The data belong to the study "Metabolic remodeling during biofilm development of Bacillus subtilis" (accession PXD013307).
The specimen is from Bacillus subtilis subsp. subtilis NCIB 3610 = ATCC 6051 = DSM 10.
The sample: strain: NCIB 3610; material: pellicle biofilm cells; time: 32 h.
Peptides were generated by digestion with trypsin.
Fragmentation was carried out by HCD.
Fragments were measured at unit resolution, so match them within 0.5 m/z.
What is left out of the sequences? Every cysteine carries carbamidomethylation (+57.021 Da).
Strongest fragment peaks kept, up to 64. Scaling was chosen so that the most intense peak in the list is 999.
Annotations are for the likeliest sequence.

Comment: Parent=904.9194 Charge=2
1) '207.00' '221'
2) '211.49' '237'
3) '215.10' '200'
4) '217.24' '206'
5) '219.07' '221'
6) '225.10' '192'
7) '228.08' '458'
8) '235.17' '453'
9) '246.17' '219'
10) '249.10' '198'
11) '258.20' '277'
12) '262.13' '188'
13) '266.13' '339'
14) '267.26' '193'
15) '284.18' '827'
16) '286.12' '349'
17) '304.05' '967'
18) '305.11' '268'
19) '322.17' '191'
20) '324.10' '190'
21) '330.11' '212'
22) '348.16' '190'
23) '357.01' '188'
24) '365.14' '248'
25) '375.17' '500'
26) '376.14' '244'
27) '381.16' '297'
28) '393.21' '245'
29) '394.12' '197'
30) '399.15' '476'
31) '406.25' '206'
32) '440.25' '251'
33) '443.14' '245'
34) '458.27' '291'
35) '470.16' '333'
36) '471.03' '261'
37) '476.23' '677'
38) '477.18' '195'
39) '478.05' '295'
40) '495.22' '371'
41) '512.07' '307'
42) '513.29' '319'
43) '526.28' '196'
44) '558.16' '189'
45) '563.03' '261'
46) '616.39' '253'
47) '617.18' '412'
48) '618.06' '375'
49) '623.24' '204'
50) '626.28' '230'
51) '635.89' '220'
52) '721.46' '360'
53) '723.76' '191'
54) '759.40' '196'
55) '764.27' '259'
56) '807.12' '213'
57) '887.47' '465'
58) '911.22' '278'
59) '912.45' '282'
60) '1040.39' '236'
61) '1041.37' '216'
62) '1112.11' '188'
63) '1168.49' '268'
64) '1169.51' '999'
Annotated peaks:
207.00 → a2
235.17 → b2
266.13 → y2-H2O
284.18 → y2
304.05 → b3-H2O
322.17 → b3
365.14 → a4
375.17 → b4-H2O
381.16 → y3-H2O
393.21 → b4
399.15 → y3
470.16 → y4
617.18 → y5
623.24 → b6-H2O
764.27 → y6
911.22 → y7
1040.39 → y8
1168.49 → y10
Top candidate: FSSAFTGAEFFFADHK (99%)
Modified residues: none | Chemical formula: C87H113N19O24 | Calculated mass: 1807.8206 Da | Precursor mass error: +2.0 ppm | Cleavages seen: 11 of 15 | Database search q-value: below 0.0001 | From protein: Polyketide synthase PksN (pksN, O31782) | Position in protein: 4721-4736 | Stretches of unproven order: F1-S2, F5-T6, G7-A8, H15-K16